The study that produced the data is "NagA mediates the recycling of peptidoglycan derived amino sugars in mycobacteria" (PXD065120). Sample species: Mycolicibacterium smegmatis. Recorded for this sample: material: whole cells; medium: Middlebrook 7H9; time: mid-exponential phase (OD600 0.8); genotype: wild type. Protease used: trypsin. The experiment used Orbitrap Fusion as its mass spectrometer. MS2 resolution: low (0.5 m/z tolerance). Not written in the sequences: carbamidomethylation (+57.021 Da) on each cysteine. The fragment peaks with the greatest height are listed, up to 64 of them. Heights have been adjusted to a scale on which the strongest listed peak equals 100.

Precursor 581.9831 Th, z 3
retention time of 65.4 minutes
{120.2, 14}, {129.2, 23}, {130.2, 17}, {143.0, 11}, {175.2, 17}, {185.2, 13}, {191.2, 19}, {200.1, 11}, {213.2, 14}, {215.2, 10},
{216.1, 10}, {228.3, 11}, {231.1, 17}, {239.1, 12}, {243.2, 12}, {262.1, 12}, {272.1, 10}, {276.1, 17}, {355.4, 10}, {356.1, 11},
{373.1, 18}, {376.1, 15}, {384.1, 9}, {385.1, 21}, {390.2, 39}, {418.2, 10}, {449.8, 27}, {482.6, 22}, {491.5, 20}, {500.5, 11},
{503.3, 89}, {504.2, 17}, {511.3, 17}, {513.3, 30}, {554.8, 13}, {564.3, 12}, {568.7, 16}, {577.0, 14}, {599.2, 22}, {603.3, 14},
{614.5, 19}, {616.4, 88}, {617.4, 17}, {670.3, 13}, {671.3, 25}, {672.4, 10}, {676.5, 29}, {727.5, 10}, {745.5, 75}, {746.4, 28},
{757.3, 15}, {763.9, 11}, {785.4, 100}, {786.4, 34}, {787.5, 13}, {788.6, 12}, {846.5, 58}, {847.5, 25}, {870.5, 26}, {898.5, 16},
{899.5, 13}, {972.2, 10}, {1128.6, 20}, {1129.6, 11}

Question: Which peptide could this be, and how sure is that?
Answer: DRLQTGNLTELINTR (99%)

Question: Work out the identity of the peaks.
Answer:
- 175.2: y1 +R
- 276.1: y2 +T
- 390.2: y3 +N
- 503.3: y4 +I
- 616.4: y5 +L
- 745.5: y6 +E
- 846.5: y7 +T
- 272.1: b2 +DR
- 513.3: b4 +LQ
- 614.5: b5 +T
- 671.3: b6 +G
- 898.5: b8 +NL
- 449.8: b8++
- 500.5: b9++ +T
- 1128.6: b10 +E
- 373.1: y3-NH3 or y6++
- 785.4: b7 or b14++
- 504.2: y4 isotope
- 617.4: y5 isotope
- 672.4: b6 isotope
- 746.4: y6 isotope
- 847.5: y7 isotope
- 1129.6: b10 isotope